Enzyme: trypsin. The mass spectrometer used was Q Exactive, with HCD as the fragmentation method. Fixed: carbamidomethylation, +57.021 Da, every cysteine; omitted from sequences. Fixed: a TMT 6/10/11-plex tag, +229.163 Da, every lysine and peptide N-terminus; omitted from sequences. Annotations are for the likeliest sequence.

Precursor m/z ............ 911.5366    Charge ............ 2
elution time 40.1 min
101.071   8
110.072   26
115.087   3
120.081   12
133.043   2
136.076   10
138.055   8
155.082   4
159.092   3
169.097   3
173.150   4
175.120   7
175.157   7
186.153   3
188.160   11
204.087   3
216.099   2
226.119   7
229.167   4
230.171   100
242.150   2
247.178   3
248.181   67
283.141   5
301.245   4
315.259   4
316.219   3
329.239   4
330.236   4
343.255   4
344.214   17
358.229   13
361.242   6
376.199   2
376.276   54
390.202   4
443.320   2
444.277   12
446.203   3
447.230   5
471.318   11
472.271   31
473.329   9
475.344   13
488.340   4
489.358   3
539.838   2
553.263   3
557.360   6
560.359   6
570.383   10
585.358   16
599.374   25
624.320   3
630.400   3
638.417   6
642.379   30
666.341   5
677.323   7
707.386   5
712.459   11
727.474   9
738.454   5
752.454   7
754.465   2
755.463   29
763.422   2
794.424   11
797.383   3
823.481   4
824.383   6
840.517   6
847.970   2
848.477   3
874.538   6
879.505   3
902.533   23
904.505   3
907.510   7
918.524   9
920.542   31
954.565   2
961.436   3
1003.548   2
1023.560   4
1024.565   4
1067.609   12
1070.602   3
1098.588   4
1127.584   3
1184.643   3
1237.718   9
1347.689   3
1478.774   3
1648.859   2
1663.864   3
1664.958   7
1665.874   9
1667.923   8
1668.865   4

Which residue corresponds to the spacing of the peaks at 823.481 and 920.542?
The gap comes to 97.061. The residue that fits is proline (P), residue mass 97.053.

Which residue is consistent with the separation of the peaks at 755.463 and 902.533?
The gap comes to 147.070. The residue that fits is phenylalanine (F), residue mass 147.068.

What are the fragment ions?
m/z 376.276: y1 +K
m/z 475.344: y2 +V
m/z 752.454: y4 +NY
m/z 823.481: y5 +A
m/z 920.542: y6 +P
m/z 1067.609: y7 +F
m/z 1237.718: y9 +GI
m/z 344.214: b1 +N
m/z 472.271: b2 +Q
m/z 585.358: b3 +I
m/z 642.379: b4 +G
m/z 755.463: b5 +I
m/z 902.533: b6 +F
m/z 316.219: a1
m/z 444.277: a2
m/z 557.360: a3
m/z 874.538: a6
m/z 283.141: int PAN
m/z 446.203: int PANY
m/z 101.071: imm Q
m/z 120.081: imm F
m/z 136.076: imm Y
m/z 230.171: whole tag

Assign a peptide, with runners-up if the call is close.
NQIGIFPANYVK
P(correct): 0.99

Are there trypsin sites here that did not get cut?
Count: 0.

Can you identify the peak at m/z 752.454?
Ion y4 is the peak at m/z 752.454: the last 4 residues (NYVK), charge 1+.

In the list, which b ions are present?
b1, b2, b3, b4, b5 and b6.

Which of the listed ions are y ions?
y1, y2, y4, y5, y6, y7 and y9.